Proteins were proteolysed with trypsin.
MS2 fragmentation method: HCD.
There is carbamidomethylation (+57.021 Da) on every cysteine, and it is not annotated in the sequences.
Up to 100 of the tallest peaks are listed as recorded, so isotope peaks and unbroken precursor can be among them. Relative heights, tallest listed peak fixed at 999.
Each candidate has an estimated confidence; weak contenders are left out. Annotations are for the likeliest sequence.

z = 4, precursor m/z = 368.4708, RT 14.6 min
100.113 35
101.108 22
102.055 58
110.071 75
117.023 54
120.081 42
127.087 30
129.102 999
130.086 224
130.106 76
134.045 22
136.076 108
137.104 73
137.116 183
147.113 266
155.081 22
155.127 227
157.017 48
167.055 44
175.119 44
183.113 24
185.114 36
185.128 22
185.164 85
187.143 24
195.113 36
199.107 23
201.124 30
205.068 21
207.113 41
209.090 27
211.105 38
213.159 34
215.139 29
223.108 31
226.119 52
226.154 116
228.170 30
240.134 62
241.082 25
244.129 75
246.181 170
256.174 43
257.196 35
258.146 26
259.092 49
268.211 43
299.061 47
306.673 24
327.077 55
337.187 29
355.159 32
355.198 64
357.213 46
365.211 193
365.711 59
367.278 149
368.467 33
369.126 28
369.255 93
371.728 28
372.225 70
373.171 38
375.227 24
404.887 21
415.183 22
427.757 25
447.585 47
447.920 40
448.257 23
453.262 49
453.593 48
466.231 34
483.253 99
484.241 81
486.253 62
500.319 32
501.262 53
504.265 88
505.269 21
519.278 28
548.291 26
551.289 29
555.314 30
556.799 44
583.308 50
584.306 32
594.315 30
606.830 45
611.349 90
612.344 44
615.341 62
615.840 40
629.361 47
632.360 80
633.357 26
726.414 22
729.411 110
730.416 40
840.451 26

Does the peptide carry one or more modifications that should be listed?
No, none to report.

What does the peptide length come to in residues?
The peptide has 12 residues.

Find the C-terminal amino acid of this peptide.
It is lysine (K).

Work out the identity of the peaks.
y1 +K 147.113 | y2 +V 246.181 | y3 +E 375.227 | y4 +E 504.265 | y5 +K 632.360 | y6 +P 729.411 | y6++ 365.211 | y9++ +DKE 551.289 | y10++ +K 615.341 | y11+++ +K 453.262 | b6++ 371.728 | y1-H2O 129.102 | y1-NH3 130.086 | y2-H2O 228.170 | y3-H2O 357.213 | y4-H2O 486.253 | y7-H2O 840.451 | y10-NH3++ 606.830 | parent++++ 368.467 | int KEP-H2O 337.187 | int DKE-H2O 355.159 | int KEP 355.198 | int KKD 372.225 | int DKE 373.171 | int EPKE 484.241 | int KKDK 500.319 | int KDKE 501.262 | int PKEEV 583.308 | K immonium 101.108 | E immonium 102.055 | y1-H2O iso1 130.106 | y6++ iso1 365.711 | y11+++ iso1 453.593 | y4 iso1 505.269 | int PKEEV iso1 584.306 | y10++ iso1 615.840 | y5 iso1 633.357 | y6 iso1 730.416

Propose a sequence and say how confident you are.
{"IKKDKEPKEEVK": "99%"}

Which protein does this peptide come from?
Caldesmon (CALD1, Q05682), residues 468 to 479.